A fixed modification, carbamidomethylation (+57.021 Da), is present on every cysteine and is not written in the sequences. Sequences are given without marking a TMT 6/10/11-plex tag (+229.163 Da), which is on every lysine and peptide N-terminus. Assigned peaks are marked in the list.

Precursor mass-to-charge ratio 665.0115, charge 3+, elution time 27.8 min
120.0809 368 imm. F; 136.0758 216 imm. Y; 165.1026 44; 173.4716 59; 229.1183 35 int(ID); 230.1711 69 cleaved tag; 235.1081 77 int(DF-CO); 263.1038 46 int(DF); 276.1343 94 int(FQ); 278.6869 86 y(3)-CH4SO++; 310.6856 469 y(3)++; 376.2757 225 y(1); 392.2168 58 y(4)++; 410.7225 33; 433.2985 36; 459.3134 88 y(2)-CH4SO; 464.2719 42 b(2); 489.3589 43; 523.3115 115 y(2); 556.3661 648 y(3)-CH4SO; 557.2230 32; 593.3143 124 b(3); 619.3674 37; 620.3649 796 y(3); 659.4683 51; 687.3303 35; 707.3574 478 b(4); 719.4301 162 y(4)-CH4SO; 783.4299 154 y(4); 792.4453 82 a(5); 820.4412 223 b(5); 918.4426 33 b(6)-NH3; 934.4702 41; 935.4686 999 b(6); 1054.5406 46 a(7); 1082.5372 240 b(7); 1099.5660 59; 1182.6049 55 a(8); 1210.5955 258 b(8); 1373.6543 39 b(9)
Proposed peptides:
1. FSENIDFQYPM(ox)K (0.99)
Mods: oxidation on M11 | Molecular formula: C86[13C]8H139N17[15N]2O26S | Monoisotopic mass: 1992.0068 Da | Mass error: +2.9 ppm | Bond coverage: 10 of 11 | Organism: Chlamydomonas reinhardtii

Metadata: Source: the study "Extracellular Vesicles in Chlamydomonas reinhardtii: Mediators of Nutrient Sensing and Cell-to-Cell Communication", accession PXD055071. The origin of the sample is Chlamydomonas reinhardtii. Conditions of this sample: material: extracellular vesicles from culture medium. Protein digestion was performed with trypsin. The instrument in this experiment was Orbitrap Fusion; ions were fragmented by HCD.